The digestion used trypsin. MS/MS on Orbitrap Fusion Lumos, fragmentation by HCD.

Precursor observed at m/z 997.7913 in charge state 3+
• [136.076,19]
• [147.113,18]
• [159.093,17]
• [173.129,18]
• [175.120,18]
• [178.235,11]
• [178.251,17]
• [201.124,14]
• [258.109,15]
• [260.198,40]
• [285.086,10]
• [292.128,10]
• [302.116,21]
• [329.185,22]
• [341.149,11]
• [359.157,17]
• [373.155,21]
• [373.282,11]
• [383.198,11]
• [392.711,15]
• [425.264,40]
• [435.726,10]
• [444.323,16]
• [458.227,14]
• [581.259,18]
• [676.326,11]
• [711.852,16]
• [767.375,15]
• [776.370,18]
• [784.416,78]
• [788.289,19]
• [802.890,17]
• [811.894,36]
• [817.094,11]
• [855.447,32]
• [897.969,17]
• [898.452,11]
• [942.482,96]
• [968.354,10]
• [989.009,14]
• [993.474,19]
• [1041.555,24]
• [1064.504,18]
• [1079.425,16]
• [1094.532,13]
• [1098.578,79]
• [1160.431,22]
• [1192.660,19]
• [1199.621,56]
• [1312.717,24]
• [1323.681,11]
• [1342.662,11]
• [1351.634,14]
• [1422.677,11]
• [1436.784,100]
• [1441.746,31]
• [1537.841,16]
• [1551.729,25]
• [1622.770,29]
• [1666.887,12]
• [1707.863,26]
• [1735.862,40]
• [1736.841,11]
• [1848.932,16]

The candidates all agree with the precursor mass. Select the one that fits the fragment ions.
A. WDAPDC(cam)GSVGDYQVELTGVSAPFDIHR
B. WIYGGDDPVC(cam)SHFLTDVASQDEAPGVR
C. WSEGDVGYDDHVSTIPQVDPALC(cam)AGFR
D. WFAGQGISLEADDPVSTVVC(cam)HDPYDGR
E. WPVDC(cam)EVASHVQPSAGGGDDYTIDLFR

A
In terms of matched b and y ions, the counts are 14 for A, 2 for B, 1 for C, 1 for D and 1 for E.

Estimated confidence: firm
Interpreted peaks:
ion	m/z
Y immonium	136.076
W immonium	159.093
y1+	175.120
YQ internal	292.128
b2+	302.116
SVGD internal	359.157
b3+	373.155
y6++	392.711
y3+	425.264
y6-NH3+	767.375
y6+	784.416
y7+	855.447
y8+	942.482
y9+	1041.555
y10+	1098.578
b11+	1160.431
y11+	1199.621
y12+	1312.717
y13+	1441.746